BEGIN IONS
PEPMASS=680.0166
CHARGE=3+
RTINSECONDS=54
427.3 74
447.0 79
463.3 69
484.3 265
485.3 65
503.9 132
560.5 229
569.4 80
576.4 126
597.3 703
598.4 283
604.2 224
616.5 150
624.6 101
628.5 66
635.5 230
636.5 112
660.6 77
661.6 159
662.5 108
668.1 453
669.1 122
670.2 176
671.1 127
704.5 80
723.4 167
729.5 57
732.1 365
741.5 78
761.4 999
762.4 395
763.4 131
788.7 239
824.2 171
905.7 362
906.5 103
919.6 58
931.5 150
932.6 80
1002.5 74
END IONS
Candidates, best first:
#1 VEYALQSQINPQLAGHGGR | very high
Molecular formula: C88H140N28O28
Calculated monoisotopic mass: 2037.0392 Da
Precursor mass error: -5.5 ppm
Matched intensity: 35%
Bond coverage: 9 of 18
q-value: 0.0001
Explained peaks: 668.1 y13++, 732.1 y14++, 905.7 y17++, 788.7 y15++, 560.5 y11++, 604.2 y17+++, 824.2 y16++, 503.9 y10++, 576.4 b5+, 624.6 y12++, 704.5 b6+, 447.0 y9++, 463.3 b4+, 919.6 b8+

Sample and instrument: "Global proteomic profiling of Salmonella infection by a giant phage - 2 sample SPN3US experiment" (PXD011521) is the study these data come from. The peptides come from proteins digested with trypsin. Measured on LTQ Orbitrap Velos. Fragment m/z values are accurate only to about 0.5.